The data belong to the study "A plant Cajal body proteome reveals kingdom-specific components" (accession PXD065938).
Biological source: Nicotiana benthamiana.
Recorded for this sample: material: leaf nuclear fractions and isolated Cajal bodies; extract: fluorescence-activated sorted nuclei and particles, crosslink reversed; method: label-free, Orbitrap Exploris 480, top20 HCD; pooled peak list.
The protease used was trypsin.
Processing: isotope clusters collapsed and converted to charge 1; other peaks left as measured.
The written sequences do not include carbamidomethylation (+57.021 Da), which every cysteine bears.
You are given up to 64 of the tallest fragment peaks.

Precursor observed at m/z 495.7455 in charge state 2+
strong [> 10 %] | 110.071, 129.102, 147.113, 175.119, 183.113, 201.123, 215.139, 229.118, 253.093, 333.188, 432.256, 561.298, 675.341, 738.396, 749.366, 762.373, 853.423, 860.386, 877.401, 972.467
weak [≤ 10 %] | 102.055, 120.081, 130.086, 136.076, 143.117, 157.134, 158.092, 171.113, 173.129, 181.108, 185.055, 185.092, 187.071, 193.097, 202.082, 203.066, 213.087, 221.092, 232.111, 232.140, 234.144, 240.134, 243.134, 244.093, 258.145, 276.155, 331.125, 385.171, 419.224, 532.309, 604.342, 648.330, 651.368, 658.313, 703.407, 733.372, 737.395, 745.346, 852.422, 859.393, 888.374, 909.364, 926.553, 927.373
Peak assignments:
175.119	y1 +R
232.140	y2 +G
333.188	y3 +T
432.256	y4 +V
561.298	y5 +E
675.341	y6 +N
762.373	y7 +S
877.401	y8 +D
229.118	b2 +ID
158.092	y1-17
745.346	y7-17
859.393	y8-18
201.123	a2
185.055	internal DS-18
202.082	internal SN
203.066	internal DS
240.134	internal VTG-18
244.093	internal NE
258.145	internal VTG
331.125	internal SNE
102.055	immonium E
Leading candidate: IDSNEVTGR
Posterior probability: 99%
Error: -1.4 ppm
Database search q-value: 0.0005
Observed mass: 989.476 Da
Residues the ladder does not order: none